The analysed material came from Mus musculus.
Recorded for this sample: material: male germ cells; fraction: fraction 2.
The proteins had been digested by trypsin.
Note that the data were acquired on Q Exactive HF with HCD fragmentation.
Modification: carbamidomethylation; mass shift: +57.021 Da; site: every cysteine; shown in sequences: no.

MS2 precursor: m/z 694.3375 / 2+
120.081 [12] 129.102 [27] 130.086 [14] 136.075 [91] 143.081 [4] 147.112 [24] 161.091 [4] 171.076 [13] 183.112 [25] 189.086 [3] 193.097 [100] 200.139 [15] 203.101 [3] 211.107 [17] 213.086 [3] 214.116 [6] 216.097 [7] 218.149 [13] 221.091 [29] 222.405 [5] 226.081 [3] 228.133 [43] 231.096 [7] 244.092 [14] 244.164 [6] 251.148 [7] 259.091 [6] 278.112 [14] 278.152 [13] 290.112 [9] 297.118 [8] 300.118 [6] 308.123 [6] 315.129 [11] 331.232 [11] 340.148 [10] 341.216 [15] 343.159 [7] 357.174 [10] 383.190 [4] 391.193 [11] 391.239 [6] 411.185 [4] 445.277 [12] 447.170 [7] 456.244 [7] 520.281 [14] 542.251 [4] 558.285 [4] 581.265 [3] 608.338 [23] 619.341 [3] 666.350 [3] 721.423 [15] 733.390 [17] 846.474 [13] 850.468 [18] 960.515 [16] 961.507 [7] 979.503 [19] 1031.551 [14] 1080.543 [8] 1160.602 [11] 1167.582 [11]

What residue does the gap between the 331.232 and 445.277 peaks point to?
Spacing 114.045 -> asparagine (N), residue mass 114.043.

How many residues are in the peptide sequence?
A total of 12 residues.

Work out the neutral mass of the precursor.
In daltons, 1386.660, from (m/z − 1.00728) × 2.

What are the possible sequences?
GYSTEEIYNLAK - confident, 99%

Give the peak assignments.
129.10 y1-H2O | 130.09 y1-NH3 | 136.08 Y immonium | 147.11 y1 | 161.09 int. ST-CO | 171.08 int. ST-H2O | 189.09 int. ST | 193.10 a2 | 200.14 y2-H2O | 203.10 int. TE-CO | 213.09 int. TE-H2O | 218.15 y2 | 221.09 b2 | 228.13 int. NL | 231.10 int. TE | 259.09 int. EE | 278.11 int. YN | 290.11 b3-H2O | 308.12 b3 | 331.23 y3 | 391.19 int. IYN | 445.28 y4 | 447.17 int. STEE | 608.34 y5 | 721.42 y6 | 850.47 y7 | 961.51 y8-H2O | 979.50 y8 | 1080.54 y9 | 1167.58 y10

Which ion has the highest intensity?
Assignment for m/z 193.097: a2, i.e. the first 2 residues (GY), charge 1+, minus CO.

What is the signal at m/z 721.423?
The ion at m/z 721.423 is y6, corresponding to the last 6 residues (IYNLAK), charge 1+.

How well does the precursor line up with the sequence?
The error is -4.5 ppm, given a calculated m/z of 694.3406.